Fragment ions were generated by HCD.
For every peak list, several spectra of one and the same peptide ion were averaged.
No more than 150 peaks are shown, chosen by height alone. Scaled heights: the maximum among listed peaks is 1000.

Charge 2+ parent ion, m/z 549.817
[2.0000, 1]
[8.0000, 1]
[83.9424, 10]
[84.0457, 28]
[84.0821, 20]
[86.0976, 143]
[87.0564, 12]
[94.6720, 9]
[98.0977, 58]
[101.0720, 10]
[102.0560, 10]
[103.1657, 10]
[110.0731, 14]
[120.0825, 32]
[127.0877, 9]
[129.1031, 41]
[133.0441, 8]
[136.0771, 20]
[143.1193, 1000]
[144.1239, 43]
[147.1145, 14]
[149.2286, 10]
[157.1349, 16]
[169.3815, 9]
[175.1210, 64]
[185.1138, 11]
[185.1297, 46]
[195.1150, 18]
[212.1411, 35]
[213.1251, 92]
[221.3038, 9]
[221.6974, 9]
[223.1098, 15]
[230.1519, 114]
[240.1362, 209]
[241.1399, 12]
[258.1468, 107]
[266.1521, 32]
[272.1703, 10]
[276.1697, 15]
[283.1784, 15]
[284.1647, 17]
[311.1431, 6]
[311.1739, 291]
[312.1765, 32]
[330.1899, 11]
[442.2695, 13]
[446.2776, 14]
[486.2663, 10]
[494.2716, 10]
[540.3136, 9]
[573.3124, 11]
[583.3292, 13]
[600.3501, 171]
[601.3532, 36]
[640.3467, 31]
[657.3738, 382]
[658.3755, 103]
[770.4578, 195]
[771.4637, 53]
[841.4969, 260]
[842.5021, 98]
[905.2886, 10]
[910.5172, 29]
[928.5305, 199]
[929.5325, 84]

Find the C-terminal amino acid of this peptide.
R = arginine.

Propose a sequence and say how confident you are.
- [Carbamidomethyl]-ISALGPGGLTR | 99%

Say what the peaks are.
86.10 = L/I immonium, 143.12 = a1, 144.12 = a1 isotope, 157.13 = internal AL-CO, 175.12 = y1, 185.13 = internal AL, 230.15 = a2, 240.14 = b2-H2O, 241.14 = b2-H2O isotope, 258.15 = b2, 276.17 = y2, 311.17 = b3-H2O, 312.18 = b3-H2O isotope, 442.27 = b4, 446.28 = y4, 486.27 = y5-NH3, 583.33 = y6-NH3, 600.35 = y6, 601.35 = y6 isotope, 640.35 = y7-NH3, 657.37 = y7, 658.38 = y7 isotope, 770.46 = y8, 771.46 = y8 isotope, 841.50 = y9, 842.50 = y9 isotope, 910.52 = y10-H2O, 928.53 = y10, 929.53 = y10 isotope

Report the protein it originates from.
DNA-directed RNA polymerase subunit beta (rpoB, P0A8V2), residues 530 to 540.